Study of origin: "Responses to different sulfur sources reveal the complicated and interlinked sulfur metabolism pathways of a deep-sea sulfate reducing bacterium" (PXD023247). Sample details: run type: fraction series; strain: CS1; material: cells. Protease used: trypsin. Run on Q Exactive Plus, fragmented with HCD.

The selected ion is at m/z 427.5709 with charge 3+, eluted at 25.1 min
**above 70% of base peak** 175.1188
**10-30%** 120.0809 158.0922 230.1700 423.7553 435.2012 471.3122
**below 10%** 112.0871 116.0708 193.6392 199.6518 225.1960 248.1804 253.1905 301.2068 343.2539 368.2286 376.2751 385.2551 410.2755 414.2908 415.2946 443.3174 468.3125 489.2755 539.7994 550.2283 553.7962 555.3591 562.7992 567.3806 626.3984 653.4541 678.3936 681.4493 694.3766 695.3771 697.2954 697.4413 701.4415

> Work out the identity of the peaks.
175.12 = y1+ +R; 435.20 = y3+ +ME; 550.23 = y4+ +D; 697.30 = y5+ +F; 193.64 = b1++ +(+229.16)-R; 423.76 = b5++; 489.28 = b6++ +M; 553.80 = b7++ +E; 158.09 = y1-NH3+; 468.31 = b2-NH3+; 567.38 = b3-NH3+; 112.09 = imm. R-NH3; 120.08 = imm. F; 230.17 = tag ion

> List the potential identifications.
{"(+229.16)-RVVFDMER": "99%"}

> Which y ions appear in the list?
y1, y3, y4 and y5.

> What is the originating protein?
(Fe-S)-binding protein (DQK91_07080, A0A6P1ZIN7), residues 124 to 131.

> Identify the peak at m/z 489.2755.
You are looking at b6++ at m/z 489.2755, which corresponds to the first 6 residues (RVVFDM), charge 2+.

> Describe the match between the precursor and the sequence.
The calculated m/z comes out at 427.5709, for an error of -0.1 ppm.